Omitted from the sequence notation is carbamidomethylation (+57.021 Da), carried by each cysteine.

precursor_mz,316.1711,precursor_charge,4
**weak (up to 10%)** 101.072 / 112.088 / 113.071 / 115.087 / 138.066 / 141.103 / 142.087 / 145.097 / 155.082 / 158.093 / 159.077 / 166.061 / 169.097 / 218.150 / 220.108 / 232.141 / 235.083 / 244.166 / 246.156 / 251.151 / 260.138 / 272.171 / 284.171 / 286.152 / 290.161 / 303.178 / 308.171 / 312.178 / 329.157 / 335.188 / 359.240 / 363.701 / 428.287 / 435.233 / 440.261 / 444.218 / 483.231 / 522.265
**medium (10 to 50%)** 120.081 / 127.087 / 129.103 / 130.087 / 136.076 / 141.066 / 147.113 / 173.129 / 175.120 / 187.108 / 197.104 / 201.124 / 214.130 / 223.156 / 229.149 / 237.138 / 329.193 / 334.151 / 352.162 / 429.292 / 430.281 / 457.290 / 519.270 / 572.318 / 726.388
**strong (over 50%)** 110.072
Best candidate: ADVHIGPDGRPK
Confidence: 99%
Formula: C54H88N18O17; Calculated monoisotopic mass: 1260.6575 Da; Share of listed intensity explained: 41%; Cleavages seen: 6 of 11; Source protein: RNP domain-containing protein (NCU02404, V5ILJ4); Position in protein: 252-263; Neutral mass: 1260.655 Da
Fragment matches:
110.072	imm H
112.088	imm R-17
129.103	y1-18
130.087	y1-17
147.113	y1
159.077	a2
229.149	y4^2
244.166	y2
308.171	int(HIG)
329.157	int(DGR)
335.188	y6^2
352.162	int(DVH)
363.701	y7^2
440.261	y4-17
457.290	y4
572.318	y5
726.388	y7

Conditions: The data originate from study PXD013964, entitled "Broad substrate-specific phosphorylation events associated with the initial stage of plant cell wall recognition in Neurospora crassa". The sample material stems from Neurospora crassa. Recorded for this sample: strain: FGSC 2489; genotype: wild type; medium: Vogel's salts, pre-grown on 2% sucrose; treatment: D-xylose; dose: 2 mM; time: 2 minute. Enzymatic digestion was performed using trypsin. The experiment used Q Exactive as its mass spectrometer.